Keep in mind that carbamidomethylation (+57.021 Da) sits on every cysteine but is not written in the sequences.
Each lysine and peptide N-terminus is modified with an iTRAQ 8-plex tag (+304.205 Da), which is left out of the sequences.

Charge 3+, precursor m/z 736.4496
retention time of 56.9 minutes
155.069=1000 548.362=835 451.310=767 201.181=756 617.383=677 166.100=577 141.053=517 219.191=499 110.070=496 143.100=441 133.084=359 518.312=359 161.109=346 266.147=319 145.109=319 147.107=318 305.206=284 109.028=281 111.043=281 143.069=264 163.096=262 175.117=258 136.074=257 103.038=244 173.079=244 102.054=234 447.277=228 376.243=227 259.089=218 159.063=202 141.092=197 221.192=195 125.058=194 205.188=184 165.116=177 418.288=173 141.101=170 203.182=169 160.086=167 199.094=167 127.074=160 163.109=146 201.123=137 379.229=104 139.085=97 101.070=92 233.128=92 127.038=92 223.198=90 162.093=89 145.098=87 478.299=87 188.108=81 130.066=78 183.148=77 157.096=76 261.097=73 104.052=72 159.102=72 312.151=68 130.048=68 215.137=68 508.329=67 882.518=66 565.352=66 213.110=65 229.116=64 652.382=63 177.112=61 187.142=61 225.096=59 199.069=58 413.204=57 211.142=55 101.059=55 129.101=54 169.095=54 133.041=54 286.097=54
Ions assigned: 102.054 (imm(E)) | 110.070 (imm(H)) | 305.206 (intact tag) | 376.243 (b1) | 447.277 (b2) | 451.310 (y1) | 518.312 (b3) | 548.362 (y2) | 617.383 (b4) | 882.518 (b7)
Candidates:
#1 AAAVPPALVVLSHEPK | strong
Modified residues: only the fixed ones; Formula: C88[13C]14H171N25[15N]2O26; Calculated mass: 2206.3299 Da; Precursor error: -1.3 ppm; Matched intensity: 25%; Backbone bonds with an ion: 7 of 15; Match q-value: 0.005; From protein: Granny smith, isoform F (grsm, A0A0C4FEI8); Position in protein: 375-390; Organism: Drosophila melanogaster; Precursor neutral mass: 2206.327 Da; Residues the ladder does not order: P5-A7, L8-E14

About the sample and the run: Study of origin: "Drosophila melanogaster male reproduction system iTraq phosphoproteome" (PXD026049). This sample is of Drosophila melanogaster origin. The study asks how Wolbachia (wMel) infection changes the phosphoproteome of the male reproductive system of Drosophila melanogaster, in relation to spermatogenesis. Male reproductive systems from Wolbachia-infected flies and uninfected (Wolbachia-free) flies were compared in three biological replicates each using iTRAQ labelling and phosphopeptide enrichment. Experimental condition: material: male reproductive system (testis, accessory gland, ejaculatory duct, ejaculatory bulb); extract: TiO2 phosphopeptide enrichment; mixed conditions: Wolbachia wMel-infected and uninfected males, 3 replicates each. Proteins were proteolysed with trypsin. The fragmentation method was HCD, and the measurements were made on Q Exactive HF.